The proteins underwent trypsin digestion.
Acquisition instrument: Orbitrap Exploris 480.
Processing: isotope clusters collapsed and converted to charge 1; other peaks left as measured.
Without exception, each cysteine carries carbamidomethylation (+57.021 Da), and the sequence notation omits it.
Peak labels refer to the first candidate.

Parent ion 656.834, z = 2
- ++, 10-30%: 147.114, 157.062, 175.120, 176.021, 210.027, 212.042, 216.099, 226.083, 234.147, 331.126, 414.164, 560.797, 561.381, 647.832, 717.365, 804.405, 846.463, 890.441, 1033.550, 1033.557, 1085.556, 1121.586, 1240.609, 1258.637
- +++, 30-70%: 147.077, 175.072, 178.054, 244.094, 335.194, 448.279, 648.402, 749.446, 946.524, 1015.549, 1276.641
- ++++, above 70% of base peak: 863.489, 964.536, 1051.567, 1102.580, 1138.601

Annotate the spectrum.
* 147.077 = a2
* 147.114 = y1
* 157.062 = b2-H2O
* 175.072 = b2
* 216.099 = int. TN
* 234.147 = y2
* 244.094 = b3-H2O
* 331.126 = b4-H2O
* 335.194 = y3
* 448.279 = y4
* 560.797 = y11-H2O++
* 647.832 = precursor-H2O++
* 648.402 = y6
* 749.446 = y7
* 846.463 = y8-NH3
* 863.489 = y8
* 946.524 = y9-H2O
* 964.536 = y9
* 1033.550 = y10-H2O
* 1051.567 = y10
* 1138.601 = y11

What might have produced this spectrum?
1. SSSSTNTSLLTSK (very strong, 99%)

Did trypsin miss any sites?
No.

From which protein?
CDKN2A-interacting protein (CDKN2AIP, Q9NXV6), residues 349 to 361.